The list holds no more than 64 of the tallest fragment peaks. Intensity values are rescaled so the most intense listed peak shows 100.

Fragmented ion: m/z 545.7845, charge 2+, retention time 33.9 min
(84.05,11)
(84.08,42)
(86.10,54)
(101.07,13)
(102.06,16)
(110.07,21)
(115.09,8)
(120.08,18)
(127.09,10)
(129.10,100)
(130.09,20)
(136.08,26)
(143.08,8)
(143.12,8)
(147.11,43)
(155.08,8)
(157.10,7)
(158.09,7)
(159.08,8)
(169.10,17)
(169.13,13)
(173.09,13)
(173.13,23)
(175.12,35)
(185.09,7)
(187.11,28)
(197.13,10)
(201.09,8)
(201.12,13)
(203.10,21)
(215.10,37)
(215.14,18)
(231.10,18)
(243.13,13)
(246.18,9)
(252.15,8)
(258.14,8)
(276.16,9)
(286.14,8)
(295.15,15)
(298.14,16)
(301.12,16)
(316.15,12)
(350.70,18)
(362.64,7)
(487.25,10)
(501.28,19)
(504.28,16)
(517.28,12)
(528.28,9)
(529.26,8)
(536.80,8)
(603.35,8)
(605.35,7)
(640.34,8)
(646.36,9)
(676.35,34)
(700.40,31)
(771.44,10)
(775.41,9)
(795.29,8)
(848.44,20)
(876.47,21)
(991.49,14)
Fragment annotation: 147.11 [y1 +K], 276.16 [y2 +E], 676.35 [y6], 775.41 [y7 +V], 876.47 [y8 +T], 991.49 [y9 +D], 215.10 [b2 +VD], 316.15 [b3 +T], 129.10 [y1-H2O], 130.09 [y1-NH3], 258.14 [y2-H2O], 487.25 [y9-H2O^2+], 298.14 [b3-H2O], 187.11 [a2], 286.14 [int VEG], 84.05 [E-H2O immonium], 84.08 [K-NH3 immonium], 86.10 [L/I immonium], 102.06 [E immonium]
Candidate: VDTVEGTIEK, 0.99
Modified residues: none | Chemical formula: C46H79N11O19 | Calculated mass: 1089.5554 Da | Precursor error: -0.8 ppm | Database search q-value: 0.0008 | Stretches of unproven order: E5-I8
Likely co-fragmented peptide: AKDM(ox)DM(ox)AAAPVELSR [z=3] - 175.12 [y1], 504.28 [y4], 603.35 [y5], 700.40 [y6], 771.44 [y7]

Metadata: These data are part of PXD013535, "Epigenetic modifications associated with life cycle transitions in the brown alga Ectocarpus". The sample was sourced from Ectocarpus siliculosus. Sample conditions: strain: Ec32; material: histones from isolated nuclei; extract: acid-extracted histones, SDS-PAGE gel band, protease digest. Protease: trypsin. Instrument used: Q Exactive HF-X. Fragmentation used: HCD.